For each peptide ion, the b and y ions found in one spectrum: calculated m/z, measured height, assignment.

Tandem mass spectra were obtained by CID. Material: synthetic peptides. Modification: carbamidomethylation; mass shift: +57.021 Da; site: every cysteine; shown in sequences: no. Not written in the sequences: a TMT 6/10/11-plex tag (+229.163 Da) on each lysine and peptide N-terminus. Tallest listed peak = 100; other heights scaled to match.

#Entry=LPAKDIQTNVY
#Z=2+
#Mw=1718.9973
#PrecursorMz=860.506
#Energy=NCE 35
m/z,height,label
769.9689,100,b10^2
720.4348,68,b9^2
1377.7576,23,y10
492.3181,18,b5^2
663.4133,18,b8^2
612.8895,16,b7^2
343.2543,13,b1
983.6290,12,b5
548.8602,4,b6^2
689.3824,4,y10^2
1096.7130,4,b6
1224.7716,3,b7
737.3828,2,y6
511.3441,1,b3
868.6021,1,b4
1209.6677,1,y8
1325.8193,1,b8

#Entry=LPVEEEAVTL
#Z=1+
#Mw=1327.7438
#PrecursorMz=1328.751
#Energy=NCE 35
m/z,height,label
1096.6088,100,b8
997.5403,53,b7
1197.6565,50,b9
926.5032,22,b6
668.4180,9,b4
797.4606,8,b5
986.5041,6,y9
539.3754,3,b3

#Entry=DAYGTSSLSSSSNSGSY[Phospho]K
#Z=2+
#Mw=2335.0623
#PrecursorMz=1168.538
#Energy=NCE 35
m/z,height,label
1111.5469,100,b9
1024.5149,81,b8
1312.5620,79,y10
1138.4979,59,y8
911.4308,56,b7
579.2976,54,b3
850.3909,47,y5
1225.5299,45,y9
1051.4658,42,y7
345.1971,39,b1
824.3987,39,b6
1991.8796,38,y17
763.3589,37,y4
1512.6781,36,y12
737.3668,32,b5
1757.7792,30,y15
1486.6859,29,b13
1599.7101,29,y13
1425.6460,28,y11
964.4338,26,y6
636.3190,25,b4
1198.5789,22,b10
416.2343,21,b2
1920.8425,20,y16
376.2757,19,y1
1285.6110,18,b11
619.3054,17,y2
706.3374,16,y3
996.4435,16,y17^2
1573.7179,15,b14
1700.7578,15,y14
1372.6429,11,b12
1630.7394,9,b15
1717.7714,9,b16
1960.8010,6,b17
756.8427,4,y12^2
960.9249,3,y16^2
656.7846,2,y10^2
613.2686,1,y9^2

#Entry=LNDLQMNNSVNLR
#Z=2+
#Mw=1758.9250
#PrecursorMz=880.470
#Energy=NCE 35
m/z,height,label
572.3242,100,b3
1188.6154,88,y10
813.4668,27,b5
816.4323,18,y7
947.4727,18,y8
1417.6852,18,y12
1075.5312,17,y9
685.4082,14,b4
1058.5502,12,b7
457.2972,11,b2
944.5073,10,b6
1172.5931,10,b8
343.2543,9,b1
1585.8206,9,b12
1303.6423,7,y11
588.3464,6,y5
702.3893,6,y6
1358.6936,6,b10
501.3144,5,y4
1472.7365,5,b11
1259.6251,4,b9
402.2459,3,y3
474.2400,2,y8^2
538.2693,1,y9^2
652.3248,1,y11^2